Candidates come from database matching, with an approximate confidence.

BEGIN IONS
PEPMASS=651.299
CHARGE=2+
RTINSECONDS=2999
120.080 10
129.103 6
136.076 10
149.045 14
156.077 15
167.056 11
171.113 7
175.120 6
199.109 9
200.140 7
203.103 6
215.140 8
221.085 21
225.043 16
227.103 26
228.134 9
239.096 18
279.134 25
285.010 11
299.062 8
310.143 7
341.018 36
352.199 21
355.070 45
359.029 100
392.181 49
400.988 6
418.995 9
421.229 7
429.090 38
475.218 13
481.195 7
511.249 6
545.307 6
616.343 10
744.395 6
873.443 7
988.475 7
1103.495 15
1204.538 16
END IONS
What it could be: {"PTDDEQAAGLER": 0.90}
Elemental formula: C52H84N16O23 | Monoisotopic mass: 1300.5895 Da | Matched intensity: 13% | Bond coverage: 8 of 11 | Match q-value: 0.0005 | Protein: Cytochrome c oxidase subunit 5B, mitochondrial (cox5b2, Q0P3U4) | Species: Danio rerio | Neutral mass: 1300.583 Da | Residues whose order the peaks leave open: A8-E11
Fragment assignments:
171.113,a2+
175.120,y1+
199.109,b2+
545.307,y5+
616.343,y6+
744.395,y7+
873.443,y8+
988.475,y9+
1103.495,y10+
1204.538,y11+

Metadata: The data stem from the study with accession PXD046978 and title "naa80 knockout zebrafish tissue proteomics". Organism(s): Danio rerio. Sample details: material: gut; genotype: wild type. Digestion protease: trypsin. Mass spectrometer Orbitrap Exploris 480, fragmentation HCD.